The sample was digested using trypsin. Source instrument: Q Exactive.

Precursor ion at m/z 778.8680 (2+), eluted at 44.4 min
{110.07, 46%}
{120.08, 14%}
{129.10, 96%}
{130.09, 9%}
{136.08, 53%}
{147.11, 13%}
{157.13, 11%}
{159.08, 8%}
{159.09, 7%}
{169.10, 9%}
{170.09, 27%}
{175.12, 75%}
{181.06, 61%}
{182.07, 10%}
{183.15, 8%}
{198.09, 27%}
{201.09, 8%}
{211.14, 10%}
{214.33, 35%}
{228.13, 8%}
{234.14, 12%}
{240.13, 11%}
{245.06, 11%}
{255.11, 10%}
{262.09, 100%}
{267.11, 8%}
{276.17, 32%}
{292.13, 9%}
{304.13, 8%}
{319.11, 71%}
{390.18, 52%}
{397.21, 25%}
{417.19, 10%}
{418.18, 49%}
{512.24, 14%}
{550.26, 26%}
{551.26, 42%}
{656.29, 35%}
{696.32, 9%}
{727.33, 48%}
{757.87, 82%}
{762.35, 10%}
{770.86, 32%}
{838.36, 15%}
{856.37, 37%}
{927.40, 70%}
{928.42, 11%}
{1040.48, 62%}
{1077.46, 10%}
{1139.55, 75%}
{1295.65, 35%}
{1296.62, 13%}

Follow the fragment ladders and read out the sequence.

A precursor at m/z 778.8680 with charge 2+ means a neutral mass of 1555.721 Da.

y ladder from the C-terminus, baseline water + proton = 19.018:
y1 147.11: +128.09 = K
y2 234.14: +87.03 = S
y3 397.21: +163.07 = Y
y4 512.24: +115.03 = D
y6 656.29: +144.05 = perhaps G + S (order unknown)
y7 727.33: +71.04 = A
y8 856.37: +129.04 = E
y9 927.40: +71.03 = A
y10 1040.48: +113.08 = L/I
y11 1139.55: +99.07 = V
y 1295.65: +156.10 = perhaps R, or G + V (order unknown)
Step from the last y ion to MH+: 261.08 = perhaps C(+57.02) + T, or M(+15.99) + N (order unknown)

With a proton (1.007) as the starting point, the b ladder from the N-terminus reads:
b2 262.09: +261.08 = perhaps C(+57.02) + T, or M(+15.99) + N (order unknown)
b3 319.11: +57.02 = G
b4 418.18: +99.07 = V

Putting the steps together: <261.08>GVVLAEA<144.05>DYSK. This is not a full sequence. Mass does not tell L from I, so L stands for either.

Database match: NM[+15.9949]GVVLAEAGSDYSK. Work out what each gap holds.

NM[+15.9949] accounts for the 261.08 gap (calc. 261.078).
GS accounts for the 144.05 gap (calc. 144.053).
Its calculated mass is 1555.719 Da, and the precursor gives 1555.721.

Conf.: very strong
Labelled peaks: y1-H2O = 129.10, y1-NH3 = 130.09, Y immonium = 136.08, y1 = 147.11, b2-CH4SO = 198.09, internal AE = 201.09, y2 = 234.14, b2-NH3 = 245.06, b3-CH4SO = 255.11, b2 = 262.09, internal M[+15.9949]GV = 304.13, b3 = 319.11, a4 = 390.18, y3 = 397.21, b4 = 418.18, y4 = 512.24, y6 = 656.29, y7 = 727.33, y8-H2O = 838.36, y8 = 856.37, y9 = 927.40, y10 = 1040.48, y11 = 1139.55, y13 = 1295.65